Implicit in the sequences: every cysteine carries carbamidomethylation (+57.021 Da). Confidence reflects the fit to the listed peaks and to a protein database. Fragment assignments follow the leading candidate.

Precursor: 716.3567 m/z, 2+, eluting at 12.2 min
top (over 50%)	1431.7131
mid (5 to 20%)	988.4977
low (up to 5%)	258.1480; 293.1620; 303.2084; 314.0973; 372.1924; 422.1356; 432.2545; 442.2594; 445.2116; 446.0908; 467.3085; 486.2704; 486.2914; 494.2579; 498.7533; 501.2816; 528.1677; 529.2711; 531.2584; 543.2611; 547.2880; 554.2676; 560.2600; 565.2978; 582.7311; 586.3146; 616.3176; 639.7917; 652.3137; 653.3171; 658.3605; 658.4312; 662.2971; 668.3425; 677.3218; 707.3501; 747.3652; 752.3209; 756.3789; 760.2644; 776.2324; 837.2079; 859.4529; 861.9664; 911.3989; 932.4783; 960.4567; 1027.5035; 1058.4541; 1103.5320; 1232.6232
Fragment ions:
303.2084 → y2+
432.2545 → y3+
529.2711 → y4-H2O+
543.2611 → y10-H2O++
547.2880 → y4+
554.2676 → b6-H2O+
616.3176 → y11++
707.3501 → prec-H2O++
747.3652 → y6+
756.3789 → b8+
988.4977 → y9+
1103.5320 → y10+
1431.7131 → prec+
Candidate peptides: {"AEKDGAIAEDERK": "99%"}
Modifications: none | Mass error: -0.9 ppm | Bond coverage: 8 of 12 | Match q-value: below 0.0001 | From protein: Ribosome-recycling factor (frr, B8GWS0) | Order not fixed by the main ion series: A1-E2, G5-I7, R12-K13

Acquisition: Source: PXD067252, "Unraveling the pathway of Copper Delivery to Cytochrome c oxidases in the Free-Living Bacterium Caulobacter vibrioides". Biological source: Caulobacter vibrioides NA1000. Protease used: trypsin. The instrument was timsTOF Pro.